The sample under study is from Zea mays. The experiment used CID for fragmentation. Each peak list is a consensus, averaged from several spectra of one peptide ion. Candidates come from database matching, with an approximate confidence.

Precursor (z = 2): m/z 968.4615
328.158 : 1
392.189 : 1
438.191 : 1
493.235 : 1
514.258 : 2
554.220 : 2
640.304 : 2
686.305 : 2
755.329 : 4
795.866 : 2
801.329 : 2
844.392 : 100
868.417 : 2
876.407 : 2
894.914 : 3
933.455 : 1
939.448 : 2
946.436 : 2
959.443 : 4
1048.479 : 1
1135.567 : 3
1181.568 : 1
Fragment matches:
392.189 → y4
493.235 → y5 +T
640.304 → y6 +F
755.329 → y7 +D
868.417 → y8 +I
939.448 → y9 +A
1135.567 → y11 +PV
795.866 → y16^2
844.392 → y17^2 +P
894.914 → y18^2 +T
514.258 → b5
686.305 → b7 +GD
801.329 → b8 +D
1181.568 → b12
328.158 → b3-H2O
959.443 → parent-H2O^2
438.191 → int. PPAGD
Interpretation: FTPPAGDDPVAIDFTGMGK (prob. 99%)
Residues whose order the peaks leave open: P4-A5, G6-D7, P9-V10, G16-K19